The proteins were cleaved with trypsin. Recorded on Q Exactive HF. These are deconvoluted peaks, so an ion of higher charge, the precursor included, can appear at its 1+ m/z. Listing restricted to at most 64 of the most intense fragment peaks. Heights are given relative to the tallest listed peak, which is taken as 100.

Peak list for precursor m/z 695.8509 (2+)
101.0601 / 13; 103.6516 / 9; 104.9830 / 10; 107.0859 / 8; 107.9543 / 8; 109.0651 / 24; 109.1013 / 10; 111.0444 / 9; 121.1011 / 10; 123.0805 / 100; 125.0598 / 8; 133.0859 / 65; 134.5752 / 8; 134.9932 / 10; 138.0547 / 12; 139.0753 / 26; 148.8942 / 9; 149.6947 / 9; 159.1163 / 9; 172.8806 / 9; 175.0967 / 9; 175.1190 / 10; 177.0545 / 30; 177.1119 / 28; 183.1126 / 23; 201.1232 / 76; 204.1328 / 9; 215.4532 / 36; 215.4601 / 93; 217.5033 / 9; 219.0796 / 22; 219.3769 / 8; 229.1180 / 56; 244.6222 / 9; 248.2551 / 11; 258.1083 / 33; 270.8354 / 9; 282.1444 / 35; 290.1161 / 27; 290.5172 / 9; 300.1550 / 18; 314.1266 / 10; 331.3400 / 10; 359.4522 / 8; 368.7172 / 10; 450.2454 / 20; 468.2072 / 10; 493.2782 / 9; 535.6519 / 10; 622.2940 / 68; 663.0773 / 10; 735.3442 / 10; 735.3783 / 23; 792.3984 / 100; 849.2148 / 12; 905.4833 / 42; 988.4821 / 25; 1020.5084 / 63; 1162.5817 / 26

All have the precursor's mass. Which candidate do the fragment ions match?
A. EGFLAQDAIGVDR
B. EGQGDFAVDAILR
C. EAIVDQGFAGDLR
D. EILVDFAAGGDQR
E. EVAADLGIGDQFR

Pick E, EVAADLGIGDQFR.

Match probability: 99%
Identified fragments: y7 = 792.3984, a2 = 201.1232, y5 = 622.2940, y9 = 1020.5084, b2 = 229.1180, y8 = 905.4833, b3-H2O = 282.1444, internal AAD = 258.1083, y11 = 1162.5817, y6 = 735.3783, y3 = 450.2454, b3 = 300.1550, b5-H2O = 468.2072, y1 = 175.1190